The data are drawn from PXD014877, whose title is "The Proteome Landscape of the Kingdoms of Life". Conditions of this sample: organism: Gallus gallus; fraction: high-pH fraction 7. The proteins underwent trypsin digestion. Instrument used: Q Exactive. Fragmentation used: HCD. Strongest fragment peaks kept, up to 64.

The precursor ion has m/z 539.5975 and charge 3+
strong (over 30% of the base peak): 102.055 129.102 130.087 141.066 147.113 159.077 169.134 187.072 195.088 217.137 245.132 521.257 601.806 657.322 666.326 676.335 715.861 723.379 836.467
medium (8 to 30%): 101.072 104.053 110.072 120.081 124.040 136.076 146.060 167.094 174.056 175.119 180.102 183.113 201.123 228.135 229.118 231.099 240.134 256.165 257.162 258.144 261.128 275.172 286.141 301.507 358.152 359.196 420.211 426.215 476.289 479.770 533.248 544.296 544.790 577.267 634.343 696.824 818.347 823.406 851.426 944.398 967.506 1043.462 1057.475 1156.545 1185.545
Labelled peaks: y1 +K (147.113), y2 +Q (275.172), y8(2+) (479.770), y9(2+) +E (544.296), y10(2+) +D (601.806), y11(2+) +E (666.326), y12(2+) +V (715.861), b2 +GE (187.072), b3 +V (286.141), y1-H2O (129.102), y1-NH3 (130.087), y2-H2O (257.162), y11-H2O(2+) (657.322), a2 (159.077), a3 (258.144), Imm-Q (101.072), Imm-E (102.055)
Sequence: GEVEDEADRVELQK
Match probability: 99%
Modifications: none
Monoisotopic mass: 1615.7689 Da
Matched intensity: 42%
Cleavages seen: 7 of 13
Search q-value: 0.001
Organism: Gallus gallus
Observed mass: 1615.771 Da
Residues the ladder does not order: G1-E2, A7-L12